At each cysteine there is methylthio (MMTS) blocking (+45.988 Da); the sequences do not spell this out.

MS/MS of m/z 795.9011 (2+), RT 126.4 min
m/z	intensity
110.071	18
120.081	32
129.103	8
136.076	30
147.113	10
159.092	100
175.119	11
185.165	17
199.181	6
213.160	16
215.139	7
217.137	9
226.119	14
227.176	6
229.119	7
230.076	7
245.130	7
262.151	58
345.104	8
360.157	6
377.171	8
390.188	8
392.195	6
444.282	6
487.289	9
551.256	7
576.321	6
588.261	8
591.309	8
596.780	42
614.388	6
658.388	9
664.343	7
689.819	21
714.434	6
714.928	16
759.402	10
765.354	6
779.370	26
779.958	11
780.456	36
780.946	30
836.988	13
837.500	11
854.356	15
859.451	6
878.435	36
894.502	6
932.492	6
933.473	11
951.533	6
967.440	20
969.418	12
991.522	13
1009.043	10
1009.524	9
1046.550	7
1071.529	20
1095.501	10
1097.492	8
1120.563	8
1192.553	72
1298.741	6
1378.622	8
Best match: VLWPQLCEALNMK
Certainty: 99%
Also possible: n/a
PTMs: only the fixed ones; Calculated monoisotopic mass: 1589.7768 Da; Error: +6.8 ppm; Share of listed intensity explained: 37%; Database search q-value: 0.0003; Observed mass: 1589.788 Da; Order taken from the database: V1-L2, C7-E8, A9-L10, N11-M12
Assigned peaks:
  129.103 y1-H2O
  147.113 y1
  159.092 imm(W)
  185.165 a2
  213.160 b2
  392.195 y3
  576.321 y5
  588.261 y10-NH3^2
  596.780 y10^2
  689.819 y11^2
  854.356 y7
  967.440 y8
  1095.501 y9
  1192.553 y10
  1378.622 y11

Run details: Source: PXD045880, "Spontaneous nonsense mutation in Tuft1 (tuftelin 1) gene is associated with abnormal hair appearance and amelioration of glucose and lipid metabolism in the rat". Sample origin: Rattus norvegicus. Proteolysis was carried out with trypsin. Measured on Orbitrap Exploris 480 (HCD).